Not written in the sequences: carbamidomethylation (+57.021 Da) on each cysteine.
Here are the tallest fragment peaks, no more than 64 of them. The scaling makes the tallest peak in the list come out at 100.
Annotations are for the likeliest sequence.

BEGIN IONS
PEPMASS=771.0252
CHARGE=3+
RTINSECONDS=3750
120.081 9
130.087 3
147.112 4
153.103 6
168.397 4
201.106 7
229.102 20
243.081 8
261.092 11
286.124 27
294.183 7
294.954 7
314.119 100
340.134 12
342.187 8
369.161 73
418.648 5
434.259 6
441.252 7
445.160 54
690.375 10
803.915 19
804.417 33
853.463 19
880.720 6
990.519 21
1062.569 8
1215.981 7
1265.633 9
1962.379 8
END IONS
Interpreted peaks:
314.119  b3
445.160  b4
804.417  y14^2 isotope
286.124  a3
990.519  y8
229.102  PM internal
803.915  y14^2
853.463  y7
261.092  ME internal
120.081  Imm-F
243.081  b2
342.187  PMI internal
294.183  y2
201.106  PM-28 internal
441.252  y3
147.112  y1
130.087  y1-17
Assignment: [-17.0265]-QMAMMEPMIGFAHGQINFFK, very high
Elemental formula: C105H155N25O26S4; Theoretical neutral mass: 2310.0458 Da; Precursor mass error: +3.4 ppm; Intensity explained: 69%; Species: Homo sapiens; Order not shown by the fragments: Q1-M2, M5-E6, P7-A12, G14-N17

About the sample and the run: Taxonomy: Homo sapiens. Proteolysis was carried out with trypsin. Tandem mass spectra were obtained by HCD.